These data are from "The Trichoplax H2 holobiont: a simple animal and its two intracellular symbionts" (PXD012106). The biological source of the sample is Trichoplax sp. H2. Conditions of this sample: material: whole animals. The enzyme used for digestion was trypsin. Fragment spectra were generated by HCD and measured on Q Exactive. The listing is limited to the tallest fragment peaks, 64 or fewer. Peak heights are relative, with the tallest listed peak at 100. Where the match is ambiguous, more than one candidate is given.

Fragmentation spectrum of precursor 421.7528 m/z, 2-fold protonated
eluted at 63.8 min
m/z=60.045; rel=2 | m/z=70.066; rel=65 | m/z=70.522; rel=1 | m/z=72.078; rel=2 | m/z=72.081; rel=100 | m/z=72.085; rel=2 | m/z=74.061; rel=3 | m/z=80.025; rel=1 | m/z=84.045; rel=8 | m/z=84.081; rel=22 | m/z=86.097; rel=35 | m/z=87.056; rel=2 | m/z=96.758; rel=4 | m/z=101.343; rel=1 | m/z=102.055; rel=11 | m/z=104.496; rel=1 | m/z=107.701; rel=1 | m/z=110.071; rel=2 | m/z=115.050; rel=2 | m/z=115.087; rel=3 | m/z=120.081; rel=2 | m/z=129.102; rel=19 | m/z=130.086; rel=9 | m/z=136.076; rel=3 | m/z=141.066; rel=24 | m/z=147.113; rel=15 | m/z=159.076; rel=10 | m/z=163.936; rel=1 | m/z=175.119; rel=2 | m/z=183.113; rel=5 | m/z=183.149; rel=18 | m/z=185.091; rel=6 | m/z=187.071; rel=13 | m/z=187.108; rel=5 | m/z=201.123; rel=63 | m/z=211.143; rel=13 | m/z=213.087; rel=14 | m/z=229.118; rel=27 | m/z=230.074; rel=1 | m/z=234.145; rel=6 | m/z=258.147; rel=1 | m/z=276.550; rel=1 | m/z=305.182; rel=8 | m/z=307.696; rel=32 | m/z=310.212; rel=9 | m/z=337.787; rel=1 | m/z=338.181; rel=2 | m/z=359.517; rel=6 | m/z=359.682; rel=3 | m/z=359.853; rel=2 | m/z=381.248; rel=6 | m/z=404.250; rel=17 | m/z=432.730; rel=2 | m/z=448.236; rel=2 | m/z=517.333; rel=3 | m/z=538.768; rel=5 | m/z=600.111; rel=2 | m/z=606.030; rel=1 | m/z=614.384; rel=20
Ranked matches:
- VEPIVASK - 0.99
PTMs: none; Molecular formula: C38H67N9O12; Precursor mass error: +0.2 ppm; Share of listed intensity explained: 84%; Neutral mass: 841.491 Da; Stretches of unproven order: V1-E2
Peaks accounted for:
y1	147.113
y2	234.145
y3	305.182
y4	404.250
y5	517.333
y6	614.384
y6²⁺	307.696
b2	229.118
y1-H2O	129.102
y1-NH3	130.086
a2	201.123
internal AS-H2O	141.066
internal AS	159.076
internal PI-CO	183.149
internal PI	211.143
internal VAS	258.147
internal PIV	310.212
internal PIVA	381.248
imm S	60.045
imm P	70.066
imm V	72.081
imm E-H2O	84.045
imm K-NH3	84.081
imm L/I	86.097
imm E	102.055